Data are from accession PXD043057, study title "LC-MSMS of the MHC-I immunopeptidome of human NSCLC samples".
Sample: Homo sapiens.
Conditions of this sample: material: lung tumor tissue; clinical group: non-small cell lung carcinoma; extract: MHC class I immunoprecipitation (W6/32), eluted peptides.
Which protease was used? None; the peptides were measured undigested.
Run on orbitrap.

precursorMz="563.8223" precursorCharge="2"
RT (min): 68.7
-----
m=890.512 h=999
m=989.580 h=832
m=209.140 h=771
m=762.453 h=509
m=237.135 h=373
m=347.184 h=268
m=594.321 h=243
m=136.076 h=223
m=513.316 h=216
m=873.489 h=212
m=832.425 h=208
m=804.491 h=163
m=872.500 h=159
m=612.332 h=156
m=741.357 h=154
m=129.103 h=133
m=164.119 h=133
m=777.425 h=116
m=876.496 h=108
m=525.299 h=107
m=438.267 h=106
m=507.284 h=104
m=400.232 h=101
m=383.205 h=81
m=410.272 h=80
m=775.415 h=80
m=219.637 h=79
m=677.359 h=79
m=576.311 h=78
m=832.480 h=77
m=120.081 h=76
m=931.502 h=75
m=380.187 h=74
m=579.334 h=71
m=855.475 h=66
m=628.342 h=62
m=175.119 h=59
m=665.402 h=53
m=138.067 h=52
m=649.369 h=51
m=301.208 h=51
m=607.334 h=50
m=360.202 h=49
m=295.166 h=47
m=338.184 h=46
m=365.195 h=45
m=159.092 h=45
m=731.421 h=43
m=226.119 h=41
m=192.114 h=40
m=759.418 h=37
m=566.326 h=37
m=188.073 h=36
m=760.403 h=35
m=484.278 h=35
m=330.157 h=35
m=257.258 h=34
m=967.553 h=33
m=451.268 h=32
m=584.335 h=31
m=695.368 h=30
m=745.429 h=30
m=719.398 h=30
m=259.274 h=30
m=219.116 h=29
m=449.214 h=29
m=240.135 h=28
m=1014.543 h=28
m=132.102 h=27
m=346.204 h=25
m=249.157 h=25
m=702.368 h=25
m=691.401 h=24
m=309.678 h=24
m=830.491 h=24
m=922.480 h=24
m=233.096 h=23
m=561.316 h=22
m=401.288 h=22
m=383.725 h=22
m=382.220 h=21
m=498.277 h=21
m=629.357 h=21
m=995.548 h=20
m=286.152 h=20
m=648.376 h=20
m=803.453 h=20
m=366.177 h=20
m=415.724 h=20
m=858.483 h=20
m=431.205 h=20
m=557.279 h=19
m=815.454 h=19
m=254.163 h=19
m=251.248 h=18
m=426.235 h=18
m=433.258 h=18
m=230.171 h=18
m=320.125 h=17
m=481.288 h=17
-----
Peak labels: 132.102 -> y1 +L, 295.166 -> y2 +Y, 665.402 -> y5 +RTI, 762.453 -> y6 +P, 890.512 -> y7 +Q, 989.580 -> y8 +V, 237.135 -> b2 +HV, 365.195 -> b3 +Q, 309.678 -> b5++ +PR, 719.398 -> b6 +T, 360.202 -> b6++, 832.480 -> b7 +I, 995.548 -> b8 +Y, 498.277 -> b8++, 648.376 -> y5-NH3, 745.429 -> y6-NH3, 872.500 -> y7-H2O, 873.489 -> y7-NH3, 347.184 -> b3-H2O, 702.368 -> b6-NH3, 815.454 -> b7-NH3, 209.140 -> a2, 691.401 -> a6, 804.491 -> a7, 967.553 -> a8, 226.119 -> int. QP, 254.163 -> int. PR, 382.220 -> int. QPR, 481.288 -> int. VQPR, 136.076 -> imm(Y)
Putative peptide: HVQPRTIYL [99%]
Modified residues: none
Explained intensity: 55%
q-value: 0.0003
Order not shown by the fragments: none